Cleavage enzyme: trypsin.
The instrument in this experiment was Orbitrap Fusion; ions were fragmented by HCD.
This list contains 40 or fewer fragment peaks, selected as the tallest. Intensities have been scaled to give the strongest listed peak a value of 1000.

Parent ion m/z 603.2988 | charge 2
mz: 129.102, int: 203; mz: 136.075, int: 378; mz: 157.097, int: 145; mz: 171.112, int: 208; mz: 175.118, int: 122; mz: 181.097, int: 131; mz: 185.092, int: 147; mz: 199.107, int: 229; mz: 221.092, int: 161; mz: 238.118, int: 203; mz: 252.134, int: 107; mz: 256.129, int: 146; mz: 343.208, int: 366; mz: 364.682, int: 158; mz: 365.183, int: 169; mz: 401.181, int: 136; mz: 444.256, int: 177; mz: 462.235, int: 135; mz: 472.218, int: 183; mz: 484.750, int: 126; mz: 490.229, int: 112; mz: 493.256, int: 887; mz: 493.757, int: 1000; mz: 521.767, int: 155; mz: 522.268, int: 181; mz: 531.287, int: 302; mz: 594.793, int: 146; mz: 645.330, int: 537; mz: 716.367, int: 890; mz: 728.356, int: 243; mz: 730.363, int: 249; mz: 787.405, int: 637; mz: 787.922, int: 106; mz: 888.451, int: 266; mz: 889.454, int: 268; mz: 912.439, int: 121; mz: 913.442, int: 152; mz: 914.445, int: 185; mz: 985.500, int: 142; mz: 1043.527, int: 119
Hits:
- YGPTAANSTPAR	99%
PTMs: none
Precursor mass error: -0.5 ppm
Observed mass: 1204.583 Da
Interpreted peaks: y(1) at 175.118, y(3) at 343.208, y(4) at 444.256, y(5) at 531.287, y(6) at 645.330, y(7) at 716.367, y(8) at 787.405, y(9) at 888.451, y(10) at 985.500, y(10)^2 at 493.256, y(11)^2 at 521.767, b(2) at 221.092, b(5) at 490.229, b(4)-H2O at 401.181, b(5)-H2O at 472.218, a(5) at 462.235, PT-CO internal at 171.112, PT-H2O internal at 181.097, PT internal at 199.107, GPT-H2O internal at 238.118, GPT internal at 256.129, Imm-Y at 136.075, y(10)^2 iso1 at 493.757, y(11)^2 iso1 at 522.268, y(9) iso1 at 889.454